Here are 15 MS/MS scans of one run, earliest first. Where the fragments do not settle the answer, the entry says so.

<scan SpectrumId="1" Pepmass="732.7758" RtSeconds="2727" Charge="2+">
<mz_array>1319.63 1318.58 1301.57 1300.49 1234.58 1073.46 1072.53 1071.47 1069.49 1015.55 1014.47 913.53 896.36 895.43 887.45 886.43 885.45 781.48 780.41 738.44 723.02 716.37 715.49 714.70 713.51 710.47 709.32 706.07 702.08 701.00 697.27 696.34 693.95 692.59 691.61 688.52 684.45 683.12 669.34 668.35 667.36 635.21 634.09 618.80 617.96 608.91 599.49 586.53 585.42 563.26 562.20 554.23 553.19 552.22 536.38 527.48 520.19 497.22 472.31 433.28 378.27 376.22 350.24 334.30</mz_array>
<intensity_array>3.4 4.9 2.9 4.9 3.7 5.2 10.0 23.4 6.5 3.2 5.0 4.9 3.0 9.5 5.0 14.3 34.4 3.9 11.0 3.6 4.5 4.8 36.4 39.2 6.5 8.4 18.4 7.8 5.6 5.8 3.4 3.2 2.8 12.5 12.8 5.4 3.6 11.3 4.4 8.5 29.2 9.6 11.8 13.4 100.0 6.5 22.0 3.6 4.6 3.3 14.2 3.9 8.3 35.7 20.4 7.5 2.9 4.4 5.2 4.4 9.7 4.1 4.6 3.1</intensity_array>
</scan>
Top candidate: ETYGEM[+15.9949]ADC[+71.0371]C[+57.0215]AK
Match confidence: 90%
What each peak is: y(10)++ 617.96; y(4) 552.22; y(7) 885.45; y(5) 667.36; y(9) 1071.47; y(9)++ 536.38; b(6)-H2O 709.32; y(7) isotope 886.43; b(5)-H2O 562.20; b(7)-H2O 780.41; y(9) isotope 1072.53; y(3) 378.27; b(8)-H2O 895.43; b(6)-H2O isotope 710.47; y(4) isotope 553.19; b(9)-H2O 1069.49; y(8) 1014.47; b(8) 913.53; b(11)-H2O 1300.49; b(4)-H2O 433.28; b(3)-H2O 376.22; b(7)-H2O isotope 781.48; y(10) 1234.58; y(6) 738.44; y(8) isotope 1015.55; b(8)-H2O isotope 896.36; b(11)-H2O isotope 1301.57

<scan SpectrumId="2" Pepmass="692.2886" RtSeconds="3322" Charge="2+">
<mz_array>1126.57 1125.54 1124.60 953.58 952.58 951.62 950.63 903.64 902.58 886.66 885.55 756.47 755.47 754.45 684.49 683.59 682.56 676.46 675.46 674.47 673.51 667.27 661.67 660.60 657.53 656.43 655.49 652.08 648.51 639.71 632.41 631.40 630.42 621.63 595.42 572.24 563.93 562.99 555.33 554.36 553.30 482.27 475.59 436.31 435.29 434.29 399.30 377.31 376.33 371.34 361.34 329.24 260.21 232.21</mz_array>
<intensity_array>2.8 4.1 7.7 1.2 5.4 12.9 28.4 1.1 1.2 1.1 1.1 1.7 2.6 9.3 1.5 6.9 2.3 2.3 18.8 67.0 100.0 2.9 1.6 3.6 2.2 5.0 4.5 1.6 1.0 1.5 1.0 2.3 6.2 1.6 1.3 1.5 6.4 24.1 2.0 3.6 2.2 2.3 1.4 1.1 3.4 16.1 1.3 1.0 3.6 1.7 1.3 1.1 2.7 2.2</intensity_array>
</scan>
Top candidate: C[+57.0215]VC[+71.0371]PVSNAM[+15.9949]C[+57.0215]R
Match confidence: 90%
What each peak is: y(8) 950.63; y(9)++ 562.99; b(3) 434.29; y(8) isotope 951.62; y(6) 754.45; y(9) 1124.60; precursor-H2O++ 683.59; b(5) 630.42; y(9) isotope 1125.54; b(3) isotope 435.29; y(5) 667.27; b(2) 260.21; y(6) isotope 755.47; b(5) isotope 631.40; y(3) 482.27; y(4) 553.30; a(2) 232.21

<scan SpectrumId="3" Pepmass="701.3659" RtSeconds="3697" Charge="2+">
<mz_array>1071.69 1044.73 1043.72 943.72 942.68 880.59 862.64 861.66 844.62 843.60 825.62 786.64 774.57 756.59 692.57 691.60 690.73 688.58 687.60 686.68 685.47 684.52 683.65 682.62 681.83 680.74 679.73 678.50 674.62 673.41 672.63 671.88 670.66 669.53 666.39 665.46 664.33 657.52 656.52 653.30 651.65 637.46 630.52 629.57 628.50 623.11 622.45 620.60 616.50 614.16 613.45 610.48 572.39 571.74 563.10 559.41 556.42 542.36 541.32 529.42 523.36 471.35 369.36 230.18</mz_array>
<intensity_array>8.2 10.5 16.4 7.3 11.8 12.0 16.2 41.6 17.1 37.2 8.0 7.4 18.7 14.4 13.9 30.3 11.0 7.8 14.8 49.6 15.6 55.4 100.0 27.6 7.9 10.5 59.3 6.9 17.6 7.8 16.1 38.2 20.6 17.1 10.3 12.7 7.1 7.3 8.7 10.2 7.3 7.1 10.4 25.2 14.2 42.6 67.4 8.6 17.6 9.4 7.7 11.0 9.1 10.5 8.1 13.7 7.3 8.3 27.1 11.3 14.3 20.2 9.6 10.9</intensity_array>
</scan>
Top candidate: GTTVTVS[-18.0106]SASPTSPK
Match confidence: 75%
Other contenders: GTTVT[-18.0106]VSSASPTSPK, probability 5%; GTTVTVSS[-18.0106]ASPTSPK, probability 5%
Same sequence; the site is what is uncertain.
What each peak is (top candidate): y(13)++ 622.45; y(9) 843.60; y(8) 774.57; y(6) 616.50; y(9) isotope 844.62; y(7)-H2O 669.53; y(11) 1043.72; b(7) 628.50; b(6) 559.41; y(10) 942.68; y(5) 529.42; b(7)-H2O 610.48; y(11) isotope 1044.73; b(12) 1071.69; y(9)-H2O 825.62; y(13)-H2O++ 613.45; b(9) 786.64; y(10) isotope 943.72

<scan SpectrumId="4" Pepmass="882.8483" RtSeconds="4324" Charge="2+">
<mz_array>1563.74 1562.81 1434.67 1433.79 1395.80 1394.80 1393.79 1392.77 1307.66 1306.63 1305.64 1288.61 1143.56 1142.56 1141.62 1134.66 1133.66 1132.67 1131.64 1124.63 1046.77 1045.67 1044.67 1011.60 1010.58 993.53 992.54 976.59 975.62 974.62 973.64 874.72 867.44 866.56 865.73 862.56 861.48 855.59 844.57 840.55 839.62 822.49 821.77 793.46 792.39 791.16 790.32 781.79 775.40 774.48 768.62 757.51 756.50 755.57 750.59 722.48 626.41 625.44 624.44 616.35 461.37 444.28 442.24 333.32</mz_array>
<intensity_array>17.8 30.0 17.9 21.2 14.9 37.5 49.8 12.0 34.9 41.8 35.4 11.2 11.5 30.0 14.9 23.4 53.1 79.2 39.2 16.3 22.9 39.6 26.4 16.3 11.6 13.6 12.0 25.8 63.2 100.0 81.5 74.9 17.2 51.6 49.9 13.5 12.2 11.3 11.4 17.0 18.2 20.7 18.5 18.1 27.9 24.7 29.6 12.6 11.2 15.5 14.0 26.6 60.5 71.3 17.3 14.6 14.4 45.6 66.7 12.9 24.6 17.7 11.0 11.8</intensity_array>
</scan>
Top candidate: ADGESC[+71.0371]SASMMYQEGK
Match confidence: 90%
What each peak is: y(8) 973.64; y(6) 755.57; y(5) 624.44; y(10) 1131.64; y(11) 1305.64; b(8) 792.39; y(9) 1044.67; y(4) 461.37; b(8) isotope 793.46; y(4)-NH3 444.28; b(8)-H2O 774.48; b(11) 1141.62; b(6)-H2O 616.35; b(9)-H2O 861.48; b(10)-H2O 992.54; y(12) 1392.77; y(3) 333.32; b(10) 1010.58; y(11)-NH3 1288.61; b(5)-H2O 442.24

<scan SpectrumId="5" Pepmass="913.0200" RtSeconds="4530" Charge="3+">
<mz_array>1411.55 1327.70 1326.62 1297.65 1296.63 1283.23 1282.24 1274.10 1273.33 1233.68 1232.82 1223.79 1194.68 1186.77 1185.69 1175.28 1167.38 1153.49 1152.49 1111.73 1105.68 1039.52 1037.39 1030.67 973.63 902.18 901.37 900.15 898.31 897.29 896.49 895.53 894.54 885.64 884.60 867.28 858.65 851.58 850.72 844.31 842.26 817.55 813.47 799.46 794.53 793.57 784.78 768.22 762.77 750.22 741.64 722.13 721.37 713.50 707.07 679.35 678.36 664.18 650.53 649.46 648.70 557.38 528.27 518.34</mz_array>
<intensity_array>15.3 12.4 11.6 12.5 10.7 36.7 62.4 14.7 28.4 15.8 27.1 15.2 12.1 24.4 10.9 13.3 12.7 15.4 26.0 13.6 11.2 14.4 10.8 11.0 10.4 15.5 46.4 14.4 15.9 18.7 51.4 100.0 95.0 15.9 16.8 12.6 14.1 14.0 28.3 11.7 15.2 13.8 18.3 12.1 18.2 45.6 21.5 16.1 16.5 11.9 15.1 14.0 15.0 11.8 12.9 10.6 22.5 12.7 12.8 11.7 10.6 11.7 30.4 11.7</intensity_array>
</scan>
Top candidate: HLVC[+57.0215]NGDQDC[+71.0371]LDGSDEDDC[+57.0215]EDVR
Match confidence: 65%
Other contenders: something else, probability 35%
What each peak is: b(22)++ 1282.24; b(14)++ or y(6) 793.57; b(21)++ 1232.82; y(9) 1152.49; y(5) 678.36; y(13)++ 762.77; y(9) isotope 1153.49; y(12) 1411.55; b(12)++ 721.37; b(9) 1039.52; b(20)++ 1175.28; y(20)++ 1194.68; b(13)++ 750.22; y(4) 518.34; b(11) 1326.62; b(18)++ 1030.67; y(8) 1037.39; y(11) 1296.63; y(5) isotope 679.35; y(11)++ 648.70

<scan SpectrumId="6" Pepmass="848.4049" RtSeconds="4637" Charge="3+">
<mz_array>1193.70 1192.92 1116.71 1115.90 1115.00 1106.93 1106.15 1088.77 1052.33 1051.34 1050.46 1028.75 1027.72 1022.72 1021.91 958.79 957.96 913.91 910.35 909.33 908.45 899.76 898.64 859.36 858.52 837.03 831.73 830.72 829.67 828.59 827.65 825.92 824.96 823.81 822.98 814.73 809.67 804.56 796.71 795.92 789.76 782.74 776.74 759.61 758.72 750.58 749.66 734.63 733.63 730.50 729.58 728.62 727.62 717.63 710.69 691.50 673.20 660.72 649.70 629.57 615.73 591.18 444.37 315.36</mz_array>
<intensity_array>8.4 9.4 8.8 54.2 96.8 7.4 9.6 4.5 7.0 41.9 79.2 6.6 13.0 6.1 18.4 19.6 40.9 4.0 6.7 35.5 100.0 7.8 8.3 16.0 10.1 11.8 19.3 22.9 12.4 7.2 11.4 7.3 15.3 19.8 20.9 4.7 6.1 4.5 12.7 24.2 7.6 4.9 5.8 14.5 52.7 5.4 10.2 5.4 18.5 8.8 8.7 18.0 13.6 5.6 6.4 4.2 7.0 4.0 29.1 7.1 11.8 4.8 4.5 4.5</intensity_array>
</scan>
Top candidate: ASGVEGQVVAEGN[+0.9840]DGGGGAGRPSLGSEK
Match confidence: 80%
Other contenders: something else, probability 20%
What each peak is: y(20)++ 908.45; y(24)++ 1115.00; y(23)++ 1050.46; y(17)++ 758.72; y(21)++ 957.96; y(26)+++ 795.92; b(8) 728.62; y(19)++ 859.36; b(11) 1027.72; y(14)++ 615.73; b(9) 827.65; y(16)++ 730.50; b(8) isotope 729.58; b(10) 898.64; b(9) isotope 828.59; b(7) 629.57; y(15)++ 673.20; b(11) isotope 1028.75; b(8)-H2O 710.69; b(9)-H2O 809.67; y(7) 717.63; y(18)-H2O++ 814.73; b(5) 444.37; b(4) 315.36

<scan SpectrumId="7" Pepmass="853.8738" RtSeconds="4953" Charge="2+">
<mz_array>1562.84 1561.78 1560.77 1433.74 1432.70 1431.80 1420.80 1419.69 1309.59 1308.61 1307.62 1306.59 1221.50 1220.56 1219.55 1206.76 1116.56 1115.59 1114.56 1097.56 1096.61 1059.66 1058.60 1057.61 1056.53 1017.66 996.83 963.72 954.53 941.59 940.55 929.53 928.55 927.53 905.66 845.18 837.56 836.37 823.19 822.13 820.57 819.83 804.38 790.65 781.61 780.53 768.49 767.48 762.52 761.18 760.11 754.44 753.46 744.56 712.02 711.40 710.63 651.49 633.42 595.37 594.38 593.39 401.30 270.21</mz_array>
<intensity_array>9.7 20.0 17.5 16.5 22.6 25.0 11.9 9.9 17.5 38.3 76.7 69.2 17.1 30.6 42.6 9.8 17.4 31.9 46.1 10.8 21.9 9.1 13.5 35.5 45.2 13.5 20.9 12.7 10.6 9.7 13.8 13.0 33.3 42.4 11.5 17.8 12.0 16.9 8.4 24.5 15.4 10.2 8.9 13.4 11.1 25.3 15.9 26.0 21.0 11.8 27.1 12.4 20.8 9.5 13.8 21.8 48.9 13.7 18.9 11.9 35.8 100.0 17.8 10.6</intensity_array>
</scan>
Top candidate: STVISYEC[+57.0215]C[+71.0371]PGYEK
Match confidence: 90%
What each peak is: y(5) 593.39; y(10) 1306.59; y(11)++ 710.63; b(9) 1114.56; y(8) 1056.53; y(9) 1219.55; y(7) 927.53; y(5) isotope 594.38; y(8) isotope 1057.61; b(9) isotope 1115.59; y(9) isotope 1220.56; y(12)++ 760.11; y(6) 767.48; b(7) 780.53; b(12) 1431.80; b(12) isotope 1432.70; b(9)-H2O 1096.61; b(7)-H2O 762.52; b(13) isotope 1561.78; b(6)-H2O 633.42; precursor-H2O++ 845.18; b(4) 401.30; b(13) 1560.77; y(6) isotope 768.49; b(8) 940.55; b(6) 651.49; b(7) isotope 781.61; b(9)-H2O isotope 1097.56; b(3)-H2O 270.21; y(11) 1419.69; b(8) isotope 941.59

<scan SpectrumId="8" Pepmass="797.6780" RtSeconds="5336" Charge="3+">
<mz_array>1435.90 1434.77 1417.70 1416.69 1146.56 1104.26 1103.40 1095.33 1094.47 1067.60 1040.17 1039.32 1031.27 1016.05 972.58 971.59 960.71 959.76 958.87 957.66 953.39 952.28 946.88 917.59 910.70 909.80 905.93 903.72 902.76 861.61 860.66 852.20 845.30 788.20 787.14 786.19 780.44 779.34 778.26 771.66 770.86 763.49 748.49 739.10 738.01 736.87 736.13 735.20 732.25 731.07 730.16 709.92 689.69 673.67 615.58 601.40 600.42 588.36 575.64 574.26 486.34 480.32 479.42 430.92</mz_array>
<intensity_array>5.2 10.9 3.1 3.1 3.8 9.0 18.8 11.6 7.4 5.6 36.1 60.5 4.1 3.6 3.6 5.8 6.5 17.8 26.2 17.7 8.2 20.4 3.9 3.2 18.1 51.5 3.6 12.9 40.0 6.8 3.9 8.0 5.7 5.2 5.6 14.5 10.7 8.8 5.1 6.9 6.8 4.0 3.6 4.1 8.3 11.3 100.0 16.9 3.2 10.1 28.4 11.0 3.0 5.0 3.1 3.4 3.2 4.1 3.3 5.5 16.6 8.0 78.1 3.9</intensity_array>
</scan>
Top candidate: GEQC[+57.0215]VDIDEC[+71.0371]TIPPYC[+57.0215]HQR
Match confidence: 70%
Other contenders: something else, probability 30%
What each peak is: y(17)+++ 736.13; y(7)++ 479.42; y(16)++ 1039.32; y(14)++ 909.80; y(15)++ 958.87; y(17)++ 1103.40; y(7) 957.66; b(12) 1434.77; y(13)++ 852.20; b(5) 574.26; b(12) isotope 1435.90; y(5) 763.49; y(6)++ 430.92; y(4) 600.42

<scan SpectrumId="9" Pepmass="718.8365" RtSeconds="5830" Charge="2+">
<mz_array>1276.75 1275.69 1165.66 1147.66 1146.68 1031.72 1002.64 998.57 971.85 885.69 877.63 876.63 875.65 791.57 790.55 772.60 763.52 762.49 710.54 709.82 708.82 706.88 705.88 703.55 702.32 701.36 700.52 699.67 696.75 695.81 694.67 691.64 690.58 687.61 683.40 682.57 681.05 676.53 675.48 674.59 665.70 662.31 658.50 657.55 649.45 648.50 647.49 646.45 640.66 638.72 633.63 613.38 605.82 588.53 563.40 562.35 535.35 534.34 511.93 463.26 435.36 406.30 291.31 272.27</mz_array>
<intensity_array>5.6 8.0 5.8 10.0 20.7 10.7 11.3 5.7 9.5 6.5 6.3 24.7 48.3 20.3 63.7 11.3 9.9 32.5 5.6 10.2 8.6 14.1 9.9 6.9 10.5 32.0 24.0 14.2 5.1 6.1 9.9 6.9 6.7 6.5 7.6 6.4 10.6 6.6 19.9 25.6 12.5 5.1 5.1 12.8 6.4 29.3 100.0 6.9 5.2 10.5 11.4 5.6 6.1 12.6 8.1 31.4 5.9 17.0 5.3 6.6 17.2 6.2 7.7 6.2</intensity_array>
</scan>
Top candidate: none found

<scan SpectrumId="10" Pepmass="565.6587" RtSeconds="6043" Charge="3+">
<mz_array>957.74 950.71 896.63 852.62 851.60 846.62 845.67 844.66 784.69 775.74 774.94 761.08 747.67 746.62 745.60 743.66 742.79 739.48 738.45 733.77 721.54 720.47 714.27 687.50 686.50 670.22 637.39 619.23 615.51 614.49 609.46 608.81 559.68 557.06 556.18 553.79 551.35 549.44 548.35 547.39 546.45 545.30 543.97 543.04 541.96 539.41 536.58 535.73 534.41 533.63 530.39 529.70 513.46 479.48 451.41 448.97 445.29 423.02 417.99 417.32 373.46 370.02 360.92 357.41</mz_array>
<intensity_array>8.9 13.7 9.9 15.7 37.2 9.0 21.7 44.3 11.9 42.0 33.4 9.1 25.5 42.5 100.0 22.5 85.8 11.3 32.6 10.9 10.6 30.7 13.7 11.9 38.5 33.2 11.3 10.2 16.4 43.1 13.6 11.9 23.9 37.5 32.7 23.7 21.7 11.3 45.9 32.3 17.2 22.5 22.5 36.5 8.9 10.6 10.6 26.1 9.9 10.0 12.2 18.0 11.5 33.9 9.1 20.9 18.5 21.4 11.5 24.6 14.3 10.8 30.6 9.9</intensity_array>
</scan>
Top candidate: QT[-18.0106]GPISATLVMTRPIK
Match confidence: 85%
Other contenders: something else, probability 15%
What each peak is: y(6) 745.60; y(14)++ 742.79; y(7) 844.66; y(5) 614.49; y(6) isotope 746.62; b(9) 851.60; y(8)++ or b(5) 479.48; b(15)++ 774.94; b(13)++ 670.22; b(8) 738.45; b(8)-H2O++ 360.92; y(7) isotope 845.67; y(7)++ 423.02; y(5) isotope 615.51; b(9) isotope 852.62; y(6)++ 373.46; b(10) 950.71; y(13)++ 714.27; y(4) 513.46; b(8) isotope 739.48; b(7) 637.39; b(8)++ 370.02; y(3) 357.41; a(5) 451.41; y(8) 957.74

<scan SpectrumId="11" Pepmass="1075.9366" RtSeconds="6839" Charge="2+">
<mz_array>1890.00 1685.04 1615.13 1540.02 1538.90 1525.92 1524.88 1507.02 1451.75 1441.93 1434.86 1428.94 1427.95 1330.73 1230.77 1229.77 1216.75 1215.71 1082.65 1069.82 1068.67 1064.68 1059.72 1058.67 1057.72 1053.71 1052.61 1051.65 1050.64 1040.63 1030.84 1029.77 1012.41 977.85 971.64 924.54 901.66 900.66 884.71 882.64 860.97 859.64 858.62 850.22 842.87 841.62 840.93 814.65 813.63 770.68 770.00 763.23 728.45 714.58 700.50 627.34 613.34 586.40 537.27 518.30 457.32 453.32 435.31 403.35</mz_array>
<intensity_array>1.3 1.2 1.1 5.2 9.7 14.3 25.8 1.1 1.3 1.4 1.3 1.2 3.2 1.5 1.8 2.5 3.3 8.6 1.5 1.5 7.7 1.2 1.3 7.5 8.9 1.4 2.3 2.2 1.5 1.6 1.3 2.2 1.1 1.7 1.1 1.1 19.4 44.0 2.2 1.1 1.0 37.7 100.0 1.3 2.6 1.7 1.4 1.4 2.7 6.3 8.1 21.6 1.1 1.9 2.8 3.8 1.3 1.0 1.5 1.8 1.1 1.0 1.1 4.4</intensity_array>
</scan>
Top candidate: EC[+57.0215]YC[+71.0371]PPDFPSALYC[+57.0215]DSR
Match confidence: 90%
What each peak is: y(13) 1524.88; y(13)++ 763.23; y(13) isotope 1525.92; y(10) 1215.71; y(9) 1068.67; b(4) 627.34; y(10) isotope 1216.75; y(12) 1427.95; y(5) 700.50; y(6) 813.63; y(7) 884.71; y(9)-NH3 1051.65; y(9) isotope 1069.82; y(6) isotope 814.65; b(12) 1451.75; y(12) isotope 1428.94

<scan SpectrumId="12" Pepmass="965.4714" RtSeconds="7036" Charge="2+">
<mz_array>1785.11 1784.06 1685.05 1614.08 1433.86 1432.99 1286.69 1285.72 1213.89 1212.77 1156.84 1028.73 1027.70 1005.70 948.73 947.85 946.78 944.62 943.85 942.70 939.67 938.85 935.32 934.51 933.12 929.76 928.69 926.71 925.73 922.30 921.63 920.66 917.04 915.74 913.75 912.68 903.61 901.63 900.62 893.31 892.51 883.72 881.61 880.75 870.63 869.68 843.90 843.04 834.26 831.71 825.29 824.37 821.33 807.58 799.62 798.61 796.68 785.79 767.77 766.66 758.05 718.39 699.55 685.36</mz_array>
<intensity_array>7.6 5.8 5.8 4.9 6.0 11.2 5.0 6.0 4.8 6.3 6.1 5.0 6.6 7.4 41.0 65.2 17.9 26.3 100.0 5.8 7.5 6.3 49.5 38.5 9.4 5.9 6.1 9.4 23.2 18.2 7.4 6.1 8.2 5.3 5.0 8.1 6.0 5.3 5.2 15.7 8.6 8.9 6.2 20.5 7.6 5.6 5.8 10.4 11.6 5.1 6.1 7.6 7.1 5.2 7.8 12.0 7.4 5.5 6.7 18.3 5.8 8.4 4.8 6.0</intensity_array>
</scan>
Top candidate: unassigned

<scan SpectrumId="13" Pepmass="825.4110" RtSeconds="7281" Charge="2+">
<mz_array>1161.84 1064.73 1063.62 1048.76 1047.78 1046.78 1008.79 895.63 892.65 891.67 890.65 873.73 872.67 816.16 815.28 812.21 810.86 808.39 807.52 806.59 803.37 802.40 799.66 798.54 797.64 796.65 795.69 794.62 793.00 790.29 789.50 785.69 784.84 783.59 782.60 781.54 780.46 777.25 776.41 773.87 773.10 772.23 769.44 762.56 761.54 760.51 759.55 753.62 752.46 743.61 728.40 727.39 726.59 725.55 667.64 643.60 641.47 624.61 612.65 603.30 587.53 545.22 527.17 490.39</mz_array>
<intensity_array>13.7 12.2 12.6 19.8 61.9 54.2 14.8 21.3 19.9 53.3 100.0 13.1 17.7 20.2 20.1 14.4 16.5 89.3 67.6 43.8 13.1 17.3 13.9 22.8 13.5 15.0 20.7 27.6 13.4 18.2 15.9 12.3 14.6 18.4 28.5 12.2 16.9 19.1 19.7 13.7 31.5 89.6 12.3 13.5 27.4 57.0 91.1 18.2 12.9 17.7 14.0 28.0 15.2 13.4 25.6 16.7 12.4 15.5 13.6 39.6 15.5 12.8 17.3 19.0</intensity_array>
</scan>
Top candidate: unknown

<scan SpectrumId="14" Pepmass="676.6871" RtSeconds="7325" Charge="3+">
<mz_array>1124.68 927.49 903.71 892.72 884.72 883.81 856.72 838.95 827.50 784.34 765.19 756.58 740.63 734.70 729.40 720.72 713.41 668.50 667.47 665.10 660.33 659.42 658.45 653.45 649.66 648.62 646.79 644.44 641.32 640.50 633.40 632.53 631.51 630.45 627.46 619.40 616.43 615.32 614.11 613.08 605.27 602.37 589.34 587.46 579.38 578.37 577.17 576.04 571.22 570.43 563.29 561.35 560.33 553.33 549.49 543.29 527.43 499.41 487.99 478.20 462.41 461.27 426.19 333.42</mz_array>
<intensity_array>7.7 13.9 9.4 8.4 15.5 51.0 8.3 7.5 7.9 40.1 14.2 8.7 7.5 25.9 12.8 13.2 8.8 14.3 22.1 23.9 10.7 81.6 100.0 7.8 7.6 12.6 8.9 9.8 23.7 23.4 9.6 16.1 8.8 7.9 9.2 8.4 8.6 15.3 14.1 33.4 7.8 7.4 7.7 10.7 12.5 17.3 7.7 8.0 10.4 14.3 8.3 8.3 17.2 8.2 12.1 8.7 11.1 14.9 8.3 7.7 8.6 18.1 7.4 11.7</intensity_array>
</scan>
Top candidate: LNEAAAGLN[+0.9840]QAATELVQASR
Match confidence: 55%
Other contenders: LN[+0.9840]EAAAGLNQAATELVQASR, probability 15%; LNEAAAGLNQAATELVQASR at M+1, probability 15%; LNEAAAGLNQ[+0.9840]AATELVQASR, probability 10%
What each peak is (top candidate): b(18)++ 883.81; b(16)++ 784.34; y(4) 461.27; y(5) 560.33; b(5) 499.41; b(6) 570.43; b(19)++ 927.49; y(3) 333.42; y(11)++ 587.46; y(8) 903.71; b(7) 627.46; y(5) isotope 561.35; b(12)++ 563.29; y(9)++ 487.99; b(6)-NH3 553.33; b(8) 740.63

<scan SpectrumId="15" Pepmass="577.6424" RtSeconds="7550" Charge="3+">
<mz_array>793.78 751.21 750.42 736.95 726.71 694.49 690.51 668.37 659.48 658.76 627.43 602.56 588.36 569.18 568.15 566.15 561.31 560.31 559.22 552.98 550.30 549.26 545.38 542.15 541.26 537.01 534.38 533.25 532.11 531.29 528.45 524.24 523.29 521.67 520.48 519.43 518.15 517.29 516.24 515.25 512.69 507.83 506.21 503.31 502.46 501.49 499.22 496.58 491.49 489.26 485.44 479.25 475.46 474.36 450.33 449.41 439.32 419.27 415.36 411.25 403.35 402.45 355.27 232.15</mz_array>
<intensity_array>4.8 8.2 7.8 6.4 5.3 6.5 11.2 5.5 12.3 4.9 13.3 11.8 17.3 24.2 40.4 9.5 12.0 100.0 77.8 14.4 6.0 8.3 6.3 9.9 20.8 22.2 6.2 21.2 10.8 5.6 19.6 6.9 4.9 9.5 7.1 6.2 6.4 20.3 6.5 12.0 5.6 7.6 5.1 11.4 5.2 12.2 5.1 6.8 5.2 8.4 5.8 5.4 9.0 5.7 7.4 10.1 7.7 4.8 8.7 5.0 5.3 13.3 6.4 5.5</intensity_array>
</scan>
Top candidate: TAIEIVVQM[+15.9949]AAAN[+0.9840]GIGR
Match confidence: 95%
What each peak is: b(10)++ 537.01; y(5) 517.29; b(5) 528.45; y(6) 588.36; y(11)++ 552.98; y(4) 402.45; b(6) 627.43; y(7) 659.48; b(9)++ 501.49; y(12)++ 602.56; y(10)++ 503.31; b(4) 415.36; y(9)++ 439.32; y(5) isotope 518.15; y(2) 232.15

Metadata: In terms of species, the sample is from Homo sapiens. 100 µg protein extract separated on 10% SDS-PAGE; each lane cut into 22 bands, in-gel trypsin digestion; label-free LC-MS/MS on LTQ or LTQ Orbitrap Velos. Proteolysis: trypsin. Fragmentation was carried out by CID. Fragment tolerance: 0.5 m/z.